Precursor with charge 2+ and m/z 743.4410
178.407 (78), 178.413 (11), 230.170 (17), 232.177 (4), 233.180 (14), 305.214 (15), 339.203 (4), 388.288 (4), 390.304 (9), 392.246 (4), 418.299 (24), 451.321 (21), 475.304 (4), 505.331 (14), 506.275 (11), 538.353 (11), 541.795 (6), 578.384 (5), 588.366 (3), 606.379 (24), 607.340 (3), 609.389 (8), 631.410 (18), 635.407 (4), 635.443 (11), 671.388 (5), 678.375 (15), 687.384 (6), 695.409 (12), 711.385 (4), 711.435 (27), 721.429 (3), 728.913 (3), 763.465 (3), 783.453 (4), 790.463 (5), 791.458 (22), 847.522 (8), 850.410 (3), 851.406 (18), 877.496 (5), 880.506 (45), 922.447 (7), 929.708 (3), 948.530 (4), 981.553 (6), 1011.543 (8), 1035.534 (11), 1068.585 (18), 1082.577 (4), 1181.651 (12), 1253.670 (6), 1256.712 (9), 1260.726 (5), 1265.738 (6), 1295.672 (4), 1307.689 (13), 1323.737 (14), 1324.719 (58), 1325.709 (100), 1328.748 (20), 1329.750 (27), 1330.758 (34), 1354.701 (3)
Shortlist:
* [TMTpro]-LSTPSSASK[TMTpro]	99%
Modifications: a TMTpro tag on the N-terminus and a TMTpro tag on K9
Monoisotopic mass: 1484.8696 Da
Precursor mass error: -1.4 ppm
Matched intensity: 25%
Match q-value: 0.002
Species: Homo sapiens
Measured neutral mass: 1484.867 Da
Cleavage: one end was not made by the enzyme
Peak assignments:
| m/z | ion |
|---|---|
| 880.506 | y6+ |
| 418.299 | b1+ |
| 606.379 | b3+ |
| 451.321 | y1+ |
| 1068.585 | y8+ |
| 305.214 | tag ion |
| 505.331 | b2+ |
| 538.353 | y2+ |
| 390.304 | a1+ |
| 609.389 | y3+ |
| 981.553 | y7+ |
| 877.496 | b6+ |
| 578.384 | a3+ |
| 790.463 | b5+ |
| 948.530 | b7+ |
| 783.453 | y5+ |
| 588.366 | b3-H2O+ |

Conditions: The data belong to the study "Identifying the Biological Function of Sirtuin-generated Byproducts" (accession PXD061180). Sampled organism(s): Homo sapiens. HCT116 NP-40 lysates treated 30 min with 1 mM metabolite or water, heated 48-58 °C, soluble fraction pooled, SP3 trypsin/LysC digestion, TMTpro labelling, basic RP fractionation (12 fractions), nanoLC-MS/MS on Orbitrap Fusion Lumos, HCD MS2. Recorded for this sample: strain: HCT116; material: cell lysate; extract: soluble fraction after 48-58 °C heat gradient; multiplexed treatments: water control, O-acetyl-ADP-ribose, ADP-ribose, nicotinamide, NAD, AMP (1 mM each). The digest was prepared with trypsin. Mass spectrometer Orbitrap Fusion Lumos, fragmentation HCD.